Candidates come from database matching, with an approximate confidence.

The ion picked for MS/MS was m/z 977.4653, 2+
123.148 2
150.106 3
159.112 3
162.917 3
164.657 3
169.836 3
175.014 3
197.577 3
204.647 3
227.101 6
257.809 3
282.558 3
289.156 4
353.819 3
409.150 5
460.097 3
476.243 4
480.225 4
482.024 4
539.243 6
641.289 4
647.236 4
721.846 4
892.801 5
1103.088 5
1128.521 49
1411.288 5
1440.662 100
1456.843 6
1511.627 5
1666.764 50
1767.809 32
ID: SVTPEPTNPFYASSGQSGK (prob. 90%)
PTMs: none; Explained intensity: 74%; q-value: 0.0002
Matched peaks:
mz,ion
1440.662,y14
1666.764,y16
1128.521,y11
1767.809,y17
539.243,int PEPTN
227.101,int PE
476.243,y5
159.112,a2

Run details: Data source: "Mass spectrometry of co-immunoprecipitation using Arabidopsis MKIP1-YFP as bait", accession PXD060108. The biological material was derived from Arabidopsis thaliana. Sample details: strain: Col-0; extract: anti-YFP co-immunoprecipitate. Cleaved with trypsin. The instrument used was Q Exactive. Processing: isotope clusters collapsed and converted to charge 1; other peaks left as measured.